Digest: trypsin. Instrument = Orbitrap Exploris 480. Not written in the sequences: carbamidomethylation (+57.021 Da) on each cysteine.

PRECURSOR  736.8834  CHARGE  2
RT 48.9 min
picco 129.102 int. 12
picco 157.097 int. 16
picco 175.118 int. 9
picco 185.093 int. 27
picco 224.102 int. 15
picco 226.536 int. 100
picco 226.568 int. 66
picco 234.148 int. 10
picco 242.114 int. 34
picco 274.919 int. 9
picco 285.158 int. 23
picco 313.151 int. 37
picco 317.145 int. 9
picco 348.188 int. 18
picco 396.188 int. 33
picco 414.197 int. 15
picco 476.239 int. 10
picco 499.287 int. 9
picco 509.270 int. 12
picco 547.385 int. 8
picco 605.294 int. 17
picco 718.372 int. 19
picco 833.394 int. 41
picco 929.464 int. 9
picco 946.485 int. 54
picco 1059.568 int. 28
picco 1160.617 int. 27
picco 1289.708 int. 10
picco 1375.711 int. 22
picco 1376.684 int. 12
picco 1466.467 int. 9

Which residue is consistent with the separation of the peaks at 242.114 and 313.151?
The two peaks differ by 71.037; this matches alanine (A), residue mass 71.037.

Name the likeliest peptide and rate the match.
PSGATIIDIEQNSK
Assignment confidence: 99%

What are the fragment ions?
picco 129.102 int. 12 y1-18
picco 157.097 int. 16 a2
picco 175.118 int. 9 ?
picco 185.093 int. 27 b2
picco 224.102 int. 15 b3-18
picco 226.536 int. 100 ?
picco 226.568 int. 66 ?
picco 234.148 int. 10 y2
picco 242.114 int. 34 b3
picco 274.919 int. 9 ?
picco 285.158 int. 23 a4
picco 313.151 int. 37 b4
picco 317.145 int. 9 int(SGAT)
picco 348.188 int. 18 y3
picco 396.188 int. 33 b5-18
picco 414.197 int. 15 b5
picco 476.239 int. 10 ?
picco 499.287 int. 9 ?
picco 509.270 int. 12 b6-18
picco 547.385 int. 8 ?
picco 605.294 int. 17 y5
picco 718.372 int. 19 y6
picco 833.394 int. 41 y7
picco 929.464 int. 9 y8-17
picco 946.485 int. 54 y8
picco 1059.568 int. 28 y9
picco 1160.617 int. 27 y10
picco 1289.708 int. 10 ?
picco 1375.711 int. 22 y13
picco 1376.684 int. 12 ?
picco 1466.467 int. 9 ?

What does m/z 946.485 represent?
m/z 946.485 is due to y8, that is, the last 8 residues (IDIEQNSK), charge 1+.